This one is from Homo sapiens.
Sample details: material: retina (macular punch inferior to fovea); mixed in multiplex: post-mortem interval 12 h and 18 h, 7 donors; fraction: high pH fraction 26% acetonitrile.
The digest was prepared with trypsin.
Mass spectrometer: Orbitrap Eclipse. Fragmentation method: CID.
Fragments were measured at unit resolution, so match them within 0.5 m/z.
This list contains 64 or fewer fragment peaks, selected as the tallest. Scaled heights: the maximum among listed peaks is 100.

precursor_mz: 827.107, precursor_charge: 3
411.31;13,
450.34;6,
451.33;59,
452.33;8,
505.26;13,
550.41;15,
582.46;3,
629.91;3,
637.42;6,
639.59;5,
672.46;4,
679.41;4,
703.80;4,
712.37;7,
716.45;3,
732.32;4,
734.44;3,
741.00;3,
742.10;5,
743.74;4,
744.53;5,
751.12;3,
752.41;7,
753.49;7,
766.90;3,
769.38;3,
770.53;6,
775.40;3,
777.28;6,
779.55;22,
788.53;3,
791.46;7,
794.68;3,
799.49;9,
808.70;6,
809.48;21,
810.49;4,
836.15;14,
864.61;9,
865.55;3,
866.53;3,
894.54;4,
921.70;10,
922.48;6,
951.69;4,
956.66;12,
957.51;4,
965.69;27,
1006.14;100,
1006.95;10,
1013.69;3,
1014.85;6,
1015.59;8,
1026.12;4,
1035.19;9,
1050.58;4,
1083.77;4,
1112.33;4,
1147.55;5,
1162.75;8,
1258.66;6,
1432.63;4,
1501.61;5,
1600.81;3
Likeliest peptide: TPLVPGFEC[Carbamidomethyl]SGIVEALGDSVK[TMTpro]
Confidence in the match: 99%
PTMs: carbamidomethylation on C9 and a TMTpro tag on K21; Molecular formula: C104[13C]7H180N24[15N]2O35S; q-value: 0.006; From protein: Synaptic vesicle membrane protein VAT-1 homolog-like (VAT1L, Q9HCJ6); Location: 98-118; Taxon: Homo sapiens; Residues whose order the peaks leave open: T1-V4, P5-F7, E8-I12, E14-A15
Peak identities:
b4	411.31
y1	451.33
y1 13C	452.33
y2	550.41
b12++	629.91
y3	637.42
b13++	679.41
b7	712.37
y4-H2O	734.44
y4	752.41
b15-H2O++	770.53
b15++	779.55
y5-H2O	791.46
y5	809.48
y5 13C	810.49
b16++	836.15
b17++	864.61
b18++	921.70
b19-H2O++	956.66
b19++	965.69
b20-H2O++	1006.14
y17++	1035.19
b12	1258.66